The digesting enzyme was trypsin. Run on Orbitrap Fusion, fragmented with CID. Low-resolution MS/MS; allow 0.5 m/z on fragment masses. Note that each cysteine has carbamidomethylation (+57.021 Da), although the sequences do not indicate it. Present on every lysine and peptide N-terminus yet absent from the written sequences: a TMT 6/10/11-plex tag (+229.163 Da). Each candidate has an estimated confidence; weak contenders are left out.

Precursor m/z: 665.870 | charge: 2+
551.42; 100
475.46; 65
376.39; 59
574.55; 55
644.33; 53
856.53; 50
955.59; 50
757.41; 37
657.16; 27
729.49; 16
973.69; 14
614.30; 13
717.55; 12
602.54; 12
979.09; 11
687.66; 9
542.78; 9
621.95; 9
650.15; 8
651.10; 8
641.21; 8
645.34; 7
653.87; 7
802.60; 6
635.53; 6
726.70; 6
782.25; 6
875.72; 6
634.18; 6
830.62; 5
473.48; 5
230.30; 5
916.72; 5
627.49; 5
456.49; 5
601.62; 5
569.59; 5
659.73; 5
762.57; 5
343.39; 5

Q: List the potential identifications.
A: DALDIVYHR
Confidence: probable, 85%
Lower-ranked matches: something else (unlikely, 15%)

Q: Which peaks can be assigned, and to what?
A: 475.46 = y3; 574.55 = y4; 687.66 = y5; 802.60 = y6; 644.33 = b4; 757.41 = b5; 856.53 = b6; 657.16 = precursor-H2O++; 645.34 = b4 M+1

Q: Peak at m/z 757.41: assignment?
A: The peak at m/z 757.41 is b5: the first 5 residues (DALDI), charge 1+.